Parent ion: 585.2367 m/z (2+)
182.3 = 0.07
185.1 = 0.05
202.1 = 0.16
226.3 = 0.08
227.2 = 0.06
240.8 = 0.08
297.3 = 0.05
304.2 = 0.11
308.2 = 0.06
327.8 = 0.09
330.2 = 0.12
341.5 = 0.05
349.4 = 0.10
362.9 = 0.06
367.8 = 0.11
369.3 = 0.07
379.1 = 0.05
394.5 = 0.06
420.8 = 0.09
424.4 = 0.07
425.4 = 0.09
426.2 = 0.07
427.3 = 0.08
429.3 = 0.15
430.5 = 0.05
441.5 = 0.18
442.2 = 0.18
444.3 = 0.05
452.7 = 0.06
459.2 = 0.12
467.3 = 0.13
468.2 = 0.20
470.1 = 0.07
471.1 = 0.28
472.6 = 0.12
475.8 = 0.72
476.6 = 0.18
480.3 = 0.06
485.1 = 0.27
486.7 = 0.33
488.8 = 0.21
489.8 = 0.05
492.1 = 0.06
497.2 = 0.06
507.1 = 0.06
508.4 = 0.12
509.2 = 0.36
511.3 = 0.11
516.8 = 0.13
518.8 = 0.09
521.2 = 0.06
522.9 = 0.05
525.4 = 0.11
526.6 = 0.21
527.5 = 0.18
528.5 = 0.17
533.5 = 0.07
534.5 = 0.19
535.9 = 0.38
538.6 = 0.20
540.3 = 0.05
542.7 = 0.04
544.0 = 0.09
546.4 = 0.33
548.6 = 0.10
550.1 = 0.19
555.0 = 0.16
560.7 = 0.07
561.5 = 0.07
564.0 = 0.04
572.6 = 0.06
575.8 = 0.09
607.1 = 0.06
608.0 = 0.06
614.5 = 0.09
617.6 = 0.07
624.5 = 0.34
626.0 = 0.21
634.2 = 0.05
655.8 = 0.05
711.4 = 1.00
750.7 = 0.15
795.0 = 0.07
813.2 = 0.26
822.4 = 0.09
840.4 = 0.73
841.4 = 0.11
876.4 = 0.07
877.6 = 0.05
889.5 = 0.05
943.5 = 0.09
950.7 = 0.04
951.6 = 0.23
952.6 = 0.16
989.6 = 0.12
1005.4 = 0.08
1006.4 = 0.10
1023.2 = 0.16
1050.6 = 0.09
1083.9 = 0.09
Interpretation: SNQESDC[+57.0215]MAK, probability 0.90
PTMs: carbamidomethylation on C7
Elemental formula: C43H72N14O20S2
Theoretical neutral mass: 1168.4489 Da
Mass error: +8.5 ppm
Intensity explained: 31%
Protein: Glycerol-3-phosphate phosphatase (PGP, Q2T9S4)
Neutral mass: 1168.459 Da
Fragment annotation: 349.4 y3 +MAK | 509.2 y4 +C[+57.0215] | 624.5 y5 +D | 711.4 y6 +S | 840.4 y7 +E | 420.8 y7^2 | 485.1 y8^2 +Q | 202.1 b2 +SN | 330.2 b3 +Q | 459.2 b4 +E | 546.4 b5 +S | 822.4 y7-H2O | 185.1 b2-NH3 | 442.2 b4-NH3 | 1005.4 b9-H2O | 1006.4 b9-NH3 | 841.4 y7 M+1

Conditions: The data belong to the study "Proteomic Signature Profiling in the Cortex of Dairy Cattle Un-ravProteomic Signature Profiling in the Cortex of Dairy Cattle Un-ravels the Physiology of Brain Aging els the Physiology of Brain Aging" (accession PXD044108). The sample originates from Bos taurus. The sample: material: brain cortex; health: healthy; treatment: aged (16-24 years). Proteins were subjected to digestion with trypsin. MS2 spectra: CID, acquired on LTQ Orbitrap. Fragment masses are of low resolution, good to about 0.5 m/z.